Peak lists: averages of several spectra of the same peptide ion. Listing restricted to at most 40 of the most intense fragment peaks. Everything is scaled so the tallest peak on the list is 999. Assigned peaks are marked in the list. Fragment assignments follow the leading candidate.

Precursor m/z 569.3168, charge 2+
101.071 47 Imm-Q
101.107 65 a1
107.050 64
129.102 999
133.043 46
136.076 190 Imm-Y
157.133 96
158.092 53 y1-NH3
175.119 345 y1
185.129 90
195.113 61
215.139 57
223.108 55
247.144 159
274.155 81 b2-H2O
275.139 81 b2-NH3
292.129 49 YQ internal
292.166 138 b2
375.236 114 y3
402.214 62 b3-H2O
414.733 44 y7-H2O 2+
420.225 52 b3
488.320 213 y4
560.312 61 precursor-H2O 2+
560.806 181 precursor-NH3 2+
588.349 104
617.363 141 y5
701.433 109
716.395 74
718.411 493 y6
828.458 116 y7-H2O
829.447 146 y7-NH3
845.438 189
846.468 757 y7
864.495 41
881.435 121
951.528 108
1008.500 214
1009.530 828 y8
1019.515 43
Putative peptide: KYQTELSLR
ID confidence: firm
Molecular formula: C50H84N14O16; Calculated mass: 1136.6190 Da; Matched intensity: 62%; Cleavages seen: 7 of 8; Taxon: Homo sapiens; Stretches of unproven order: S7-L8

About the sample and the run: Sampled organism(s): Homo sapiens. These are HCD spectra.